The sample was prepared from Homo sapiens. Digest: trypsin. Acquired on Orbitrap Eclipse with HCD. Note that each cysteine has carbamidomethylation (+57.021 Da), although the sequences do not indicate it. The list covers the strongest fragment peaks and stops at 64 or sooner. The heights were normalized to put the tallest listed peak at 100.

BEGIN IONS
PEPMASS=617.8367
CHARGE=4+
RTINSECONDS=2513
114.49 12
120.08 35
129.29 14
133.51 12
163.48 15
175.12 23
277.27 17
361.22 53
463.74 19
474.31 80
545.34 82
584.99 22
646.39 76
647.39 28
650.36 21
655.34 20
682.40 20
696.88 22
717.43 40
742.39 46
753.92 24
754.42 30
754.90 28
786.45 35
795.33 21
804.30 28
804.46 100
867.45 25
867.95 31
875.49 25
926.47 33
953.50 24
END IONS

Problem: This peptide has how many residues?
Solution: 24 amino acid residues.

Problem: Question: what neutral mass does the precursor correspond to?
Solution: It comes to 2467.318 Da, via (m/z − 1.00728) × 4.

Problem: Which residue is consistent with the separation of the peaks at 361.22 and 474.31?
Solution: The gap is 113.09, which matches leucine or isoleucine (L/I), residue mass 113.08.

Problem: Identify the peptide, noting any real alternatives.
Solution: GVLHTFSPSPKLQNSASATALVSR
Confidence in the match: 0.99

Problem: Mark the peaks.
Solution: 804.46 = y8; 545.34 = y5; 474.31 = y4; 646.39 = y6; 361.22 = y3; 742.39 = b7; 717.43 = y7; 786.45 = y8-H2O; 120.08 = F immonium; 926.47 = b9; 867.95 = b17-NH3++; 754.42 = b14++ isotope; 875.49 = y9; 867.45 = b17-H2O++; 753.92 = b14++; 953.50 = b19-H2O++; 175.12 = y1; 696.88 = b13++; 650.36 = y13-H2O++; 463.74 = b9++

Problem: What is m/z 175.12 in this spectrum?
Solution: You are looking at y1 at m/z 175.12, which corresponds to the last residue (R), charge 1+.

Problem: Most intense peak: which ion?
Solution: At m/z 804.46 the ion is y8, which denotes the last 8 residues (SATALVSR), charge 1+.

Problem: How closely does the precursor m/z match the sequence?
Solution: We calculate m/z 617.8369, so the error is -0.3 ppm.

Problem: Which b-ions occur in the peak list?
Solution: b7, b9, b13 and b14.